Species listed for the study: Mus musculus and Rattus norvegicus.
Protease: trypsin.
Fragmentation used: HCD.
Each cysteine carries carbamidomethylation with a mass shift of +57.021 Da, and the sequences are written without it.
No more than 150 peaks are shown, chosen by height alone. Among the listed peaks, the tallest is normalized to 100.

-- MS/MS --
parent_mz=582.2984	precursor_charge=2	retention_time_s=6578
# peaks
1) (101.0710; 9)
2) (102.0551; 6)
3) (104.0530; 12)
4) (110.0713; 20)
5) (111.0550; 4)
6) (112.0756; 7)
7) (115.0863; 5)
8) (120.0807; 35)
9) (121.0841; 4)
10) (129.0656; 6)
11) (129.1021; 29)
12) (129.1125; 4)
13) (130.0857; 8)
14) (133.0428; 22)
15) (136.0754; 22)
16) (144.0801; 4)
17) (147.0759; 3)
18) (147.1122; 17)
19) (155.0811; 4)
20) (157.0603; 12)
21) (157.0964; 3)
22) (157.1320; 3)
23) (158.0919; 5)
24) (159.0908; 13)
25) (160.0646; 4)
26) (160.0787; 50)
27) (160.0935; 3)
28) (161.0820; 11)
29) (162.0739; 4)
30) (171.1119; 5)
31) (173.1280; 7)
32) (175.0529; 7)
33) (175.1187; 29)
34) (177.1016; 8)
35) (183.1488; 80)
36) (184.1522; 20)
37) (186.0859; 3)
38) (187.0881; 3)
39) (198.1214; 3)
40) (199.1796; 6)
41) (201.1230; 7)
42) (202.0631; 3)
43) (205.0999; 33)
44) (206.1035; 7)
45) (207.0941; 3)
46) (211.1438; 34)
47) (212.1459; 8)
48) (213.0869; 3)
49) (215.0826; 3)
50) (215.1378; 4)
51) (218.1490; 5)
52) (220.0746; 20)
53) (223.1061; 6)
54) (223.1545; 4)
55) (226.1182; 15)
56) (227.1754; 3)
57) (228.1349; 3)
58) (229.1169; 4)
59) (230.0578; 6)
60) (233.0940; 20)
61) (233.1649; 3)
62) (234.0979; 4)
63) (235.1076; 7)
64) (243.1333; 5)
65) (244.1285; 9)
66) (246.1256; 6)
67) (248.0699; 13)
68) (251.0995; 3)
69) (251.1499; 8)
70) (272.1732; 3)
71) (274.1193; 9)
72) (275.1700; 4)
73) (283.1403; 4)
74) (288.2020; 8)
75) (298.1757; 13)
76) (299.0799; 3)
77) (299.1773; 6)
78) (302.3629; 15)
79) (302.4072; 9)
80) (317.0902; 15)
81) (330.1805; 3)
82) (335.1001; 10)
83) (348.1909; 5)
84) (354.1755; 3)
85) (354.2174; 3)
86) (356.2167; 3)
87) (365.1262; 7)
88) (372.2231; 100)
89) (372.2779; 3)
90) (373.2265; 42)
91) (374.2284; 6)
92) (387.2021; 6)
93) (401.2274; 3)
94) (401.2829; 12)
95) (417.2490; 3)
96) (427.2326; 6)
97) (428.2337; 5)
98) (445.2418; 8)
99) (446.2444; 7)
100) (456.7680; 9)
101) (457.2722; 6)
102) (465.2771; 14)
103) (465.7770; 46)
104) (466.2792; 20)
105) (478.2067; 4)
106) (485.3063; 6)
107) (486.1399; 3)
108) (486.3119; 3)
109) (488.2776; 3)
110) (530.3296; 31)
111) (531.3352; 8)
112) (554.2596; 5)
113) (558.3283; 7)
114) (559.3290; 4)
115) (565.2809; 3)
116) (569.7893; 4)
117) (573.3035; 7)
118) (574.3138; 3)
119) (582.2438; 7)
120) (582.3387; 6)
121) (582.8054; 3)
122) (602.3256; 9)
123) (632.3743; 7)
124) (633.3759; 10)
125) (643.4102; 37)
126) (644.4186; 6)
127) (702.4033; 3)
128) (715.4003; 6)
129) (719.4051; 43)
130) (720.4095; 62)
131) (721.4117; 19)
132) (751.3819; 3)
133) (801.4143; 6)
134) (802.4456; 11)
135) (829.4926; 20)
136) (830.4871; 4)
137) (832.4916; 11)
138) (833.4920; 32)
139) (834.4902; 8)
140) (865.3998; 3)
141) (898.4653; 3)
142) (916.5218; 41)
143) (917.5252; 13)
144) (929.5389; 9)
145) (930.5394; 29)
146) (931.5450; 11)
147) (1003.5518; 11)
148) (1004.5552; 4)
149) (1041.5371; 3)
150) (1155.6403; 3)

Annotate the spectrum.
175.1187 -> y1, 288.2020 -> y2, 401.2829 -> y3, 530.3296 -> y4, 643.4102 -> y5, 829.4926 -> y6, 916.5218 -> y7, 1003.5518 -> y8, 248.0699 -> b2, 335.1001 -> b3, 158.0919 -> y1-NH3, 230.0578 -> b2-H2O, 317.0902 -> b3-H2O, 133.0428 -> a1, 220.0746 -> a2, 356.2167 -> IEL internal, 387.2021 -> SWI internal, 102.0551 -> imm(E), 129.1125 -> imm(R), 159.0908 -> imm(W), 160.0935 -> imm(W)+i, 531.3352 -> y4+i, 644.4186 -> y5+i, 830.4871 -> y6+i, 917.5252 -> y7+i, 1004.5552 -> y8+i

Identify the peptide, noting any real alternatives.
CSSWIELIR (near certain, 99%)